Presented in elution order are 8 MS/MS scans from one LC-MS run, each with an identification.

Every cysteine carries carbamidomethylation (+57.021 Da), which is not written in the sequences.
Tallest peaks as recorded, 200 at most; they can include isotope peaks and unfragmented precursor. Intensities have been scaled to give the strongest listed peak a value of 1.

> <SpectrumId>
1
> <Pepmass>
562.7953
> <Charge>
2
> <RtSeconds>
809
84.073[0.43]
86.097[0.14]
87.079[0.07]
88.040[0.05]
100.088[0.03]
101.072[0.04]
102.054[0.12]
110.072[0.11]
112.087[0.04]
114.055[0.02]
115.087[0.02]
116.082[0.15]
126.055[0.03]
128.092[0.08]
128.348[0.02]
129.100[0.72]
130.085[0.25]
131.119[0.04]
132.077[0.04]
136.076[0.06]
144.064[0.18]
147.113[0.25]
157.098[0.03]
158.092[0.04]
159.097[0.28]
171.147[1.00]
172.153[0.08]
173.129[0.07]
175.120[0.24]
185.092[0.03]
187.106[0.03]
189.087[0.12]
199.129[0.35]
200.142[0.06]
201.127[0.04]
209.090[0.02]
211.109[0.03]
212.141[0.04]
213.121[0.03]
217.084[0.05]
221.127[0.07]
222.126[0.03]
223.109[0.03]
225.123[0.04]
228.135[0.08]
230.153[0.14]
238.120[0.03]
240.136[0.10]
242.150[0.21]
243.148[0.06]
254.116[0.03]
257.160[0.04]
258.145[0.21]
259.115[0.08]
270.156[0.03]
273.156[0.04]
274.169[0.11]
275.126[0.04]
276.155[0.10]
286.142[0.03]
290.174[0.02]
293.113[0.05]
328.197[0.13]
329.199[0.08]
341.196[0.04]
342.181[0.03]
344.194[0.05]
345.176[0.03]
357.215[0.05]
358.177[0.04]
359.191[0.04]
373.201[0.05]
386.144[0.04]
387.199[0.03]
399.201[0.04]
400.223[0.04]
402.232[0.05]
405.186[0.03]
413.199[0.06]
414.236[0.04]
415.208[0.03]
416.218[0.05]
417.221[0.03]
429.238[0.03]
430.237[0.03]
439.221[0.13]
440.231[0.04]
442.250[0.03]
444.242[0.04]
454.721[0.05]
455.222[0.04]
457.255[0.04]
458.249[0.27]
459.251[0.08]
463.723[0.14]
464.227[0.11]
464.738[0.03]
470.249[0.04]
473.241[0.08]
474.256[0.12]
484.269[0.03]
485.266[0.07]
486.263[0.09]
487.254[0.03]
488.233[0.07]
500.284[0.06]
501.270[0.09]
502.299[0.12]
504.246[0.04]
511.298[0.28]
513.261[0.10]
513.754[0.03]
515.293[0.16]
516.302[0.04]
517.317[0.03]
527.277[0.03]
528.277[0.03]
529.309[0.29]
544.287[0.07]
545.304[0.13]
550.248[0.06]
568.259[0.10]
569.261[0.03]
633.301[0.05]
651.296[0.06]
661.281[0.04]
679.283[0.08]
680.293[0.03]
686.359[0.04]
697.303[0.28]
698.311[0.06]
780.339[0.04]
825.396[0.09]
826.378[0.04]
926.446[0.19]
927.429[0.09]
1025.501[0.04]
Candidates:
1) VVTKEEYEK (prob. 99%)
Modifications: none
Backbone bonds with an ion: 8 of 8
Residues the ladder does not order: none
Fragment matches: 102.05 = immonium E; 129.10 = y1-H2O; 130.09 = y1-NH3; 136.08 = immonium Y; 147.11 = y1; 171.15 = a2; 258.15 = y2-H2O; 276.16 = y2; 359.19 = int. TKE; 413.20 = y6++; 416.22 = b7-H2O++; 439.22 = y3; 454.72 = y7-H2O++; 455.22 = y7-H2O++ 13C; 463.72 = y7++; 464.23 = y7++ 13C; 488.23 = int. TKEE; 504.25 = y8-H2O++; 513.26 = y8++; 550.25 = y4-H2O; 568.26 = y4; 569.26 = y4 13C; 679.28 = y5-H2O; 680.29 = y5-H2O 13C; 686.36 = b6; 697.30 = y5; 698.31 = y5 13C; 825.40 = y6; 926.45 = y7; 1025.50 = y8

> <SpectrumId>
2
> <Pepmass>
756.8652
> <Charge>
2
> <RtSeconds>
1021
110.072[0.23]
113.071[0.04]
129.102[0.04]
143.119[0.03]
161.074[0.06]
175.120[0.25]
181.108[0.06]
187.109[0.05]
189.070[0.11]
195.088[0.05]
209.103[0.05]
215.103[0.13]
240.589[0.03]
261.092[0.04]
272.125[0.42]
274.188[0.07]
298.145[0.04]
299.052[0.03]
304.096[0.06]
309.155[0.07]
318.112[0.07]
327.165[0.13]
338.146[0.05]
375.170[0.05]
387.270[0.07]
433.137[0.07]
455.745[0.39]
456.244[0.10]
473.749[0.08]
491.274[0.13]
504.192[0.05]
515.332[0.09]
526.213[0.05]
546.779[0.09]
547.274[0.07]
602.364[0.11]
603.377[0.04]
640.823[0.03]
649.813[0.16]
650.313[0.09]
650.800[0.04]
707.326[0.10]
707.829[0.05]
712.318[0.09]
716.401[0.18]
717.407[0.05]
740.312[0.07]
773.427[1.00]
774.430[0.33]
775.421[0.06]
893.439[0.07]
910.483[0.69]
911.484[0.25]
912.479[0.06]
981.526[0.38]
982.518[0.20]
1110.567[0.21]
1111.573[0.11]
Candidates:
1) VDGMEAHGNSQIVR (prob. 99%)
Modifications: none
Backbone bonds with an ion: 13 of 13
Residues the ladder does not order: none
Fragment matches: 110.07 = immonium H; 161.07 = int. GM-CO; 175.12 = y1; 181.11 = int. AH-CO; 187.11 = a2; 189.07 = int. GM; 195.09 = int. HG; 209.10 = int. AH; 215.10 = b2; 261.09 = int. ME; 272.13 = b3; 274.19 = y2; 304.10 = int. DGM; 318.11 = int. GME; 338.15 = int. EAH; 387.27 = y3; 433.14 = int. DGME; 455.75 = y8++; 456.24 = y8++ 13C; 491.27 = y9++; 515.33 = y4; 546.78 = y10-H2O++; 547.27 = y10-NH3++; 602.36 = y5; 640.82 = y12-H2O++; 649.81 = y12++; 650.31 = y12++ 13C; 707.33 = y13++; 707.83 = y13++ 13C; 716.40 = y6; 717.41 = y6 13C; 740.31 = b7; 773.43 = y7; 774.43 = y7 13C; 910.48 = y8; 911.48 = y8 13C; 912.48 = y8 13C2; 981.53 = y9; 1110.57 = y10; 1111.57 = y10 13C

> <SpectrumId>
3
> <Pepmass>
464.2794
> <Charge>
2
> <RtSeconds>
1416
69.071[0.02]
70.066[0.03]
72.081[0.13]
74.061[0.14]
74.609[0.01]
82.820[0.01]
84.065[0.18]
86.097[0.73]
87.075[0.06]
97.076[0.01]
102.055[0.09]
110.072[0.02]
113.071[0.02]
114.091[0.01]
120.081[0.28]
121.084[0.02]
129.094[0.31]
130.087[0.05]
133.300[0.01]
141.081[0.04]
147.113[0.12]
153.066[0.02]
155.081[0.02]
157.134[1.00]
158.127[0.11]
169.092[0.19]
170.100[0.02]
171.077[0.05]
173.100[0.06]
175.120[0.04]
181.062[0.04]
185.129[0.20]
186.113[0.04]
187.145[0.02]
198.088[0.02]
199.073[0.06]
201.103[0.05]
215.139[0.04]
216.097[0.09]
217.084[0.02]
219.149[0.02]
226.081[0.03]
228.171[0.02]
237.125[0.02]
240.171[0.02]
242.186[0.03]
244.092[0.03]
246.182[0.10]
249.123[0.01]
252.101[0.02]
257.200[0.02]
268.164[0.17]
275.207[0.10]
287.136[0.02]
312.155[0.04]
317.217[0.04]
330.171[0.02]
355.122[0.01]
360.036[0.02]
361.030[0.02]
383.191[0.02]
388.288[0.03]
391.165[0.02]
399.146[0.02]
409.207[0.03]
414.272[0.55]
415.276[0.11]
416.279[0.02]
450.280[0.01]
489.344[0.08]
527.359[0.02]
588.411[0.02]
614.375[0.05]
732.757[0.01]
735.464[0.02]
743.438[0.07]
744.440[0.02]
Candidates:
1) AIESIPAVK (prob. 99%)
Modifications: none
Backbone bonds with an ion: 6 of 8
Residues the ladder does not order: A1-I2, E3-S4
Fragment matches: 70.07 = immonium P; 72.08 = immonium V; 86.10 = immonium L/I; 102.06 = immonium E; 130.09 = y1-NH3; 147.11 = y1; 157.13 = a2; 185.13 = b2; 199.07 = int. ES-H2O; 217.08 = int. ES; 228.17 = y2-H2O; 246.18 = y2; 268.16 = int. PAV; 317.22 = y3; 383.19 = b4-H2O; 414.27 = y4; 415.28 = y4 13C; 416.28 = y4 13C2; 527.36 = y5; 743.44 = y7; 744.44 = y7 13C

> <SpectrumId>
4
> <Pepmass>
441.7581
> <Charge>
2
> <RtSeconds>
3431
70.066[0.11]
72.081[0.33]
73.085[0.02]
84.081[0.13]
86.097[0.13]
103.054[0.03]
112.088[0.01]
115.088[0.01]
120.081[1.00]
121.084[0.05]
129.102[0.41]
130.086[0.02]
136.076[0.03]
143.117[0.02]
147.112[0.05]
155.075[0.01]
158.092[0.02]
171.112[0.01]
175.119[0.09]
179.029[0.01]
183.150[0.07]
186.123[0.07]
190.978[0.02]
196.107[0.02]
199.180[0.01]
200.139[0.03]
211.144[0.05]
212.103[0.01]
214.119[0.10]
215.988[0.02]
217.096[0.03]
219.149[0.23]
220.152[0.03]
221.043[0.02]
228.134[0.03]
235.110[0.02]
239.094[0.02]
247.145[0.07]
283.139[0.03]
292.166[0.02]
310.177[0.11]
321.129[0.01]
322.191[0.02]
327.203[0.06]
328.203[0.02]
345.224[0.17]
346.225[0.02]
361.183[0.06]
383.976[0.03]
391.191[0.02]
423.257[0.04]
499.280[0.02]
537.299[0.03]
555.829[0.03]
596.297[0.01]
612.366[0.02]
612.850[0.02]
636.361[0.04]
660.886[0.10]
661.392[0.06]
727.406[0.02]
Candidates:
1) VFVNLYK (prob. 98%)
Modifications: none
Backbone bonds with an ion: 5 of 6
Residues the ladder does not order: V1-F2
Fragment matches: 72.08 = immonium V; 73.09 = immonium V 13C; 84.08 = immonium K-NH3; 86.10 = immonium L/I; 120.08 = immonium F; 121.08 = immonium F 13C; 129.10 = y1-H2O; 130.09 = y1-NH3; 136.08 = immonium Y; 147.11 = y1; 186.12 = int. VN-CO; 200.14 = int. NL-CO; 214.12 = int. VN; 219.15 = a2; 220.15 = a2 13C; 228.13 = int. NL; 247.15 = b2; 292.17 = y2-H2O; 310.18 = y2; 327.20 = int. VNL; 328.20 = int. VNL 13C; 361.18 = int. FVN; 423.26 = y3; 537.30 = y4; 636.36 = y5

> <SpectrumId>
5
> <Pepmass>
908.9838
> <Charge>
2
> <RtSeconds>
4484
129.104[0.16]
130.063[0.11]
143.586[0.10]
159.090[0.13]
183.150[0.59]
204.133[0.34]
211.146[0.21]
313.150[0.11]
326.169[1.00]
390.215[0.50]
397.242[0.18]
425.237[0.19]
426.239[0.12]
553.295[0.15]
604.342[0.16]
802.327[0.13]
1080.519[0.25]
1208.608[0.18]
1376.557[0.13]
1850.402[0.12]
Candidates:
1) IAPLDVQYQNATIWGK (prob. 90%)
Modifications: none
Backbone bonds with an ion: 4 of 15
Residues the ladder does not order: I1-V6, Q7-A11, T12-I13, G15-K16
Fragment matches: 129.10 = y1-H2O; 159.09 = immonium W; 204.13 = y2; 326.17 = int. PLD; 390.22 = y3; 425.24 = int. PLDV; 553.30 = int. PLDVQ; 604.34 = y5; 1208.61 = y10

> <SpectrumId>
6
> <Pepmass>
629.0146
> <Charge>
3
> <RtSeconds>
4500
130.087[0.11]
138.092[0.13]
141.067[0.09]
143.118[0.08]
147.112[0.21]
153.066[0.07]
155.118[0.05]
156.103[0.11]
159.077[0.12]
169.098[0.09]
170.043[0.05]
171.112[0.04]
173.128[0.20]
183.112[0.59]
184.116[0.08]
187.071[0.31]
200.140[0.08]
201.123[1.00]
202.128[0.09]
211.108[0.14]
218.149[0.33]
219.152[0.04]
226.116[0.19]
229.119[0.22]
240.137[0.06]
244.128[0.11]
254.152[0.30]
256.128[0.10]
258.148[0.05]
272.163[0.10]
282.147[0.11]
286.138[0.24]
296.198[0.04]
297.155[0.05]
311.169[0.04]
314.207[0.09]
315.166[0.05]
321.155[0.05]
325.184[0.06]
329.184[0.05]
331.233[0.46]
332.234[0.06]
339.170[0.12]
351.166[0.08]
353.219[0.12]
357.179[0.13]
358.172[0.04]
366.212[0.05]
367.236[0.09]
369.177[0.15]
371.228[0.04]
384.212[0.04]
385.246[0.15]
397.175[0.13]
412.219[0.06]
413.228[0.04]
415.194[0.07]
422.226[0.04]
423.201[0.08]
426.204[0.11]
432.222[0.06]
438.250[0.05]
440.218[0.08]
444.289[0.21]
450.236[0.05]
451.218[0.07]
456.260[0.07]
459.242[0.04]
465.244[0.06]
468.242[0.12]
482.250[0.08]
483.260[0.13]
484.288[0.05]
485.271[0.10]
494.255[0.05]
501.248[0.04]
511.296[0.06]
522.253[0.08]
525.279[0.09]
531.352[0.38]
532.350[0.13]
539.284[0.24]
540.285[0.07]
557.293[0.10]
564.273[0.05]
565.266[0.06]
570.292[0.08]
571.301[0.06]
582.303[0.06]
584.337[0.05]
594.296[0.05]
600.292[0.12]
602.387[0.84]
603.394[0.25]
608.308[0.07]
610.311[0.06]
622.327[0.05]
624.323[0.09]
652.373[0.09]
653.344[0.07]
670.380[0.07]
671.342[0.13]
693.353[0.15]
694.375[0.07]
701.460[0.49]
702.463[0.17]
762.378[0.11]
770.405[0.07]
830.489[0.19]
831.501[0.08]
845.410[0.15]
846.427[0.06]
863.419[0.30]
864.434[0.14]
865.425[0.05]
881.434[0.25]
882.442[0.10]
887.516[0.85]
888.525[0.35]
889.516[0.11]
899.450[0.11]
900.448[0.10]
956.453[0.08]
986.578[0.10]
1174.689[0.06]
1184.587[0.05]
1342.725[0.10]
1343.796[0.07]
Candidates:
1) EVADKPASTVGEVASILAK (prob. 99%)
Modifications: none
Backbone bonds with an ion: 11 of 18
Residues the ladder does not order: E1-V2, A3-A7, S8-T9, S15-I16
Fragment matches: 130.09 = y1-NH3; 141.07 = int. AS-H2O; 143.12 = int. VA-CO; 147.11 = y1; 159.08 = int. AS; 169.10 = int. PA; 171.11 = int. VA; 187.07 = int. AD; 200.14 = y2-H2O; 201.12 = a2; 202.13 = a2 13C; 211.11 = b2-H2O; 218.15 = y2; 219.15 = y2 13C; 229.12 = b2; 244.13 = int. DK; 256.13 = int. PAS; 272.16 = a3; 282.15 = b3-H2O; 286.14 = int. VAD; 314.21 = y3-NH3; 315.17 = int. ADK; 331.23 = y3; 332.23 = y3 13C; 357.18 = int. PAST; 371.23 = int. VASI; 385.25 = int. ASIL; 397.18 = b4-H2O; 412.22 = int. ADKP; 450.24 = b9++; 531.35 = y5; 602.39 = y6; 603.39 = y6 13C; 622.33 = b6-H2O; 693.35 = b7-H2O; 701.46 = y7; 702.46 = y7 13C; 830.49 = y8; 881.43 = b9-H2O; 882.44 = b9-H2O 13C; 887.52 = y9; 888.53 = y9 13C; 899.45 = b9; 900.45 = b9 13C; 986.58 = y10; 1174.69 = y12; 1184.59 = b12

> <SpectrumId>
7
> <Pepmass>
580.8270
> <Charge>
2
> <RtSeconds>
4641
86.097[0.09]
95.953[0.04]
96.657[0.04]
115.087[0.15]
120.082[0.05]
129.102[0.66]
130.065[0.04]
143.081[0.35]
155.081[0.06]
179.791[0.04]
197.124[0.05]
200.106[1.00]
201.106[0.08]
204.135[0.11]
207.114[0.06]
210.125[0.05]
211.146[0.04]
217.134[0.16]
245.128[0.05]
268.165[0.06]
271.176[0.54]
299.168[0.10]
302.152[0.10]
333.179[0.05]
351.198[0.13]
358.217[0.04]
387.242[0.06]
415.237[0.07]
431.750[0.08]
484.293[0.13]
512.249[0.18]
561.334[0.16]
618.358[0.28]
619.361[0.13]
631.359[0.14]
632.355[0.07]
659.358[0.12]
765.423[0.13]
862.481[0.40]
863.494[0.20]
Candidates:
1) AAGVPFGPLFGK (prob. 99%)
Modifications: none
Backbone bonds with an ion: 8 of 11
Residues the ladder does not order: P8-L9, G11-K12
Fragment matches: 86.10 = immonium L/I; 115.09 = a2; 120.08 = immonium F; 129.10 = y1-H2O; 143.08 = b2; 155.08 = int. GP; 200.11 = b3; 204.14 = y2; 217.13 = int. PF-CO; 245.13 = int. PF; 268.17 = int. GPL; 271.18 = a4; 299.17 = b4; 302.15 = int. PFG; 351.20 = y3; 431.75 = y8++; 561.33 = y5; 618.36 = y6; 619.36 = y6 13C; 765.42 = y7; 862.48 = y8

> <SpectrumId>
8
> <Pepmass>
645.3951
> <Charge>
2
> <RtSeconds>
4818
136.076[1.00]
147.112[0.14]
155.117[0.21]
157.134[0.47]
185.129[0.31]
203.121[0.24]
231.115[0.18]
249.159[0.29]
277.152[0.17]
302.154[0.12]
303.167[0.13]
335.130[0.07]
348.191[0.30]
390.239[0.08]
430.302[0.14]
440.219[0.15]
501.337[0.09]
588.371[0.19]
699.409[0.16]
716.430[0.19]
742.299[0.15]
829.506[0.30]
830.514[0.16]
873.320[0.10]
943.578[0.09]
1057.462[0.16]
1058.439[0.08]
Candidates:
1) ALYLLQSAGLIK (prob. 99%)
Modifications: none
Backbone bonds with an ion: 8 of 11
Residues the ladder does not order: A1-L2, G9-I11
Fragment matches: 136.08 = immonium Y; 147.11 = y1; 157.13 = a2; 185.13 = b2; 249.16 = int. LY-CO; 277.15 = int. LY; 348.19 = b3; 390.24 = int. LYL; 430.30 = y4; 501.34 = y5; 588.37 = y6; 699.41 = y7-NH3; 716.43 = y7; 829.51 = y8; 830.51 = y8 13C

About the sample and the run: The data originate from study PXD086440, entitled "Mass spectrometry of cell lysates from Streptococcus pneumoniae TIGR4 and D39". Species listed for the study: Streptococcus pneumoniae TIGR4 and Streptococcus pneumoniae D39. Recorded for this sample: strain: TIGR4; genotype: wild type; material: cell lysate; extract: size-exclusion fractions 4-5, >10 kDa, SDS-PAGE band. The protease used was trypsin. The instrument used was Q Exactive HF.